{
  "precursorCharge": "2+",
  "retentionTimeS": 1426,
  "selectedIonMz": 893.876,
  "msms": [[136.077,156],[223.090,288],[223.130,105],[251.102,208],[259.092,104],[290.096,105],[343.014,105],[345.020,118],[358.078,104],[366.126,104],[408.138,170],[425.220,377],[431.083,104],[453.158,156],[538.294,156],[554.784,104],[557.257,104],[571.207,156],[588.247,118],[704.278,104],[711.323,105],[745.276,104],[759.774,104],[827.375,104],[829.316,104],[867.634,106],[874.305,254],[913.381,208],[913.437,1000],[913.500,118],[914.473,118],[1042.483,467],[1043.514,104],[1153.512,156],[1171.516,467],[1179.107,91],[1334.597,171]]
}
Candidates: {"YSSDYEEPDYISYR": "secure, 99%"}
Chemical formula: C80H107N17O30 | Explained intensity: 62% | Observed mass: 1785.737 Da
Peak identities:
136.077	Y immonium
251.102	b2
259.092	EE internal
290.096	SSD internal
366.126	SDY internal
408.138	DYE internal
425.220	y3
453.158	b4
538.294	y4
745.276	b6
874.305	b7
913.437	y7
1042.483	y8
1153.512	y9-H2O
1171.516	y9
1334.597	y10

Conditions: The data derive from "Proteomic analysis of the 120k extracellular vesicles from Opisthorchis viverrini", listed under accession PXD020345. The sample was obtained from Opisthorchis viverrini. Sample conditions: material: 120k extracellular vesicles from adult worm excretory/secretory products; medium: RPMI 1640 with 1% glucose; fraction: gel slice 3. Peptides were generated by digestion with trypsin. Note that the instrument was TripleTOF 6600.